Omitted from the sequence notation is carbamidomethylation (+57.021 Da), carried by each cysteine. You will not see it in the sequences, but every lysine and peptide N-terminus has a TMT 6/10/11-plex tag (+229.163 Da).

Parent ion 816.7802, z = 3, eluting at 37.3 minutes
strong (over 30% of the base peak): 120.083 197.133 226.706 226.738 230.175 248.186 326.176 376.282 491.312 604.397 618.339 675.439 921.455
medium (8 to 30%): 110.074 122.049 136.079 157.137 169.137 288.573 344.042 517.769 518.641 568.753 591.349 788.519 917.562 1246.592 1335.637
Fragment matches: whole tag (230.175) | internal PVE (326.176) | y1 (376.282) | y2 (491.312) | y3 (604.397) | b4 (618.339) | y4 (675.439) | y5 (788.519) | y6 (917.562) | b7 (921.455) | b10-H2O (1246.592) | b11 (1335.637)
Interpretation: SVSDSTDLDDAPVEIALDK - high
Elemental formula: C99[13C]8H176N22[15N]2O40; Monoisotopic mass: 2447.2685 Da; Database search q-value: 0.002; Measured neutral mass: 2447.319 Da; Specificity: one end was not made by the enzyme

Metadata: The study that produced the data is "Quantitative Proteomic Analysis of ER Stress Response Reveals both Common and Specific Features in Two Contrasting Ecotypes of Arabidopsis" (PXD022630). Biological source: Arabidopsis thaliana. Conditions of this sample: material: whole seedlings. Peptides were produced with trypsin as the protease. The fragmentation method was HCD, and the measurements were made on Q Exactive.